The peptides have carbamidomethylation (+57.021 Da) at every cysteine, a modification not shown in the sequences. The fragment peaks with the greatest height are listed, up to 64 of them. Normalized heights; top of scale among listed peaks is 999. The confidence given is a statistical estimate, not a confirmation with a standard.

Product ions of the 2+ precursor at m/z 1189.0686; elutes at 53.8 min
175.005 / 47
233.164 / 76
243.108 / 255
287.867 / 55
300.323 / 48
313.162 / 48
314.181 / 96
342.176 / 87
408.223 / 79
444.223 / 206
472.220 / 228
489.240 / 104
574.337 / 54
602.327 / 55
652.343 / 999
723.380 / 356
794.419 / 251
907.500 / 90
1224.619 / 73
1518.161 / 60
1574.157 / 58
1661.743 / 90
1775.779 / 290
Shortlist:
* AGNVFINCYNTTDIAAPFGGFK (high)
PTMs: only the fixed ones; Molecular formula: C108H157N27O32S; Error: +0.7 ppm; Intensity explained: 75%; Precursor neutral mass: 2376.123 Da; Order not shown by the fragments: A1-N3, C8-N10, T11-D13, P17-F18, G19-K22
Fragment annotation: 243.11 (b3) | 314.18 (a4) | 342.18 (b4) | 408.22 (y4) | 472.22 (b5-NH3) | 489.24 (b5) | 602.33 (b6) | 652.34 (y6) | 723.38 (y7) | 794.42 (y8) | 907.50 (y9) | 1224.62 (y12) | 1661.74 (y15)

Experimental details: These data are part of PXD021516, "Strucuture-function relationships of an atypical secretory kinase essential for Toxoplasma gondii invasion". Sample organism: Toxoplasma gondii GT1. Proteolysis: trypsin. The instrument was Q Exactive Plus.